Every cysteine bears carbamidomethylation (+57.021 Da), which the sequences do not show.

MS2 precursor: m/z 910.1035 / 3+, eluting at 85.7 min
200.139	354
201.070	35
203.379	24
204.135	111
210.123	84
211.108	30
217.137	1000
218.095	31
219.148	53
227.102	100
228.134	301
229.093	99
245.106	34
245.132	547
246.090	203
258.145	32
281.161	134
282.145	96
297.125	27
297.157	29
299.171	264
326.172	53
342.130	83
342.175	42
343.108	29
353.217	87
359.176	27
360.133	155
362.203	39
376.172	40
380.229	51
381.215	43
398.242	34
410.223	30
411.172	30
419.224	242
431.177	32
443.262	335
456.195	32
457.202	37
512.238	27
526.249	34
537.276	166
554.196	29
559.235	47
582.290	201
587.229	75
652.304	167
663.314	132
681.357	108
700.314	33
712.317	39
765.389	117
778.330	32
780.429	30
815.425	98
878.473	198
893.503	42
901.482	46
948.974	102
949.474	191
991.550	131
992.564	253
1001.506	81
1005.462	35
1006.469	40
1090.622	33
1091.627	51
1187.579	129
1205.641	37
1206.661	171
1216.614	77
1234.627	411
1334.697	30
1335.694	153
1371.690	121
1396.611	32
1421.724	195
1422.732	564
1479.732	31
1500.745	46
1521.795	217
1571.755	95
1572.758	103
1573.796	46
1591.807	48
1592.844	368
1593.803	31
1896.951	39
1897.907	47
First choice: MLMNNLDPEVAEHPEDLVVYGGTGK [confident, 99%]
Modifications: none
Precursor error: +0.1 ppm
Explained intensity: 40%
Backbone bonds with an ion: 15 of 24
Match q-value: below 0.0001
Protein match: Urocanate hydratase (hutU, A0AAJ6ANV2)
Peak identities: 204.135 y2 +GK, 362.203 y4 +GT, 419.224 y5 +G, 582.290 y6 +Y, 681.357 y7 +V, 780.429 y8 +V, 893.503 y9 +L, 1234.627 y12 +PED, 1371.690 y13 +H, 1500.745 y14 +E, 1571.755 y15 +A, 1896.951 y18 +PEV, 948.974 y18^2, 1006.469 y19^2 +D, 245.132 b2 +ML, 376.172 b3 +M, 1216.614 y12-18, 587.229 b5-17, 700.314 b6-17, 217.137 a2, 326.172 int. LDP, 342.130 int. DPE, 342.175 int. NNL, 359.176 int. LMN, 360.133 int. MNN, 457.202 int. NNLD, 526.249 int. PEVAE, 663.314 int. PEVAEH, 949.474 y18^2 iso1, 1572.758 y15 iso1
Likely also present: QVAVSEDVILIDQYAR (2+, m/z 909.99): 228.134 b2, 299.171 b3, 398.242 b4, 537.276 y4, 652.304 y5, 765.389 y6, 878.473 y7, 1090.622 y9, 1334.697 y11, 1421.724 y12

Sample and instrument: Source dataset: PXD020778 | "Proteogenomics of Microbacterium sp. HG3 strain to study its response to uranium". Biological source: Microbacterium sp. The sample: strain: HG3. The enzyme used for digestion was trypsin. Acquisition instrument: Q Exactive HF.